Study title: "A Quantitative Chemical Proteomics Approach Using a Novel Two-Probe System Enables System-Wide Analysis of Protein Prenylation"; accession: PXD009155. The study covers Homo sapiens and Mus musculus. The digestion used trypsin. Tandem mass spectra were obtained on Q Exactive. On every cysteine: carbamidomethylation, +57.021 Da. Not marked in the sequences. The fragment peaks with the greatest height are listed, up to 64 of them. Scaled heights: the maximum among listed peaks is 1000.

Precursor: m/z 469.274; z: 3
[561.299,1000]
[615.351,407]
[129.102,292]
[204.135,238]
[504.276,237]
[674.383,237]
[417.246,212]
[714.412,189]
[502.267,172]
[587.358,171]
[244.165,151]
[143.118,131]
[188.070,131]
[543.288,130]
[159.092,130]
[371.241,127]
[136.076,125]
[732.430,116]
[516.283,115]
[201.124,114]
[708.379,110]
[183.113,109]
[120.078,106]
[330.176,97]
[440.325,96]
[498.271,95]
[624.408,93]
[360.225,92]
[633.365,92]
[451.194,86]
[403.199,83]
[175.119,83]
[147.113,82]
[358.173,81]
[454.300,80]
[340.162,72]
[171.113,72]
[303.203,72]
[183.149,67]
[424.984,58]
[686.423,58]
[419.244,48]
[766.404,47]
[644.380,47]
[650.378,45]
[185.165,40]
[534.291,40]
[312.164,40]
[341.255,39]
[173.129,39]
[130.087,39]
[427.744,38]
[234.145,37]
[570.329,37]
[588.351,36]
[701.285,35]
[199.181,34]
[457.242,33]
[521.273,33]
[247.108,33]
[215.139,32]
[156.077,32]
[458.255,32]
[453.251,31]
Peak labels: 147.113 -> y1, 204.135 -> y2, 303.203 -> y3, 360.225 -> y4, 417.246 -> y5, 504.276 -> y6, 561.299 -> y7, 674.383 -> y8, 534.291 -> b4, 633.365 -> b5, 732.430 -> b6, 129.102 -> y1-H2O, 130.087 -> y1-NH3, 543.288 -> y7-H2O, 403.199 -> b3-H2O, 516.283 -> b4-H2O, 615.351 -> b5-H2O, 714.412 -> b6-H2O, 143.118 -> internal LG-CO, 171.113 -> internal LG, 341.255 -> internal KLV, 440.325 -> internal KLVV, 136.076 -> imm Y
Peptide: EYKLVVLGSGGVGK
Certainty: low, 50%
Also possible: EYKLVVIGSGGVGK [low, 50%]
Mass alone cannot separate the I and L versions.
Measured neutral mass: 1404.800 Da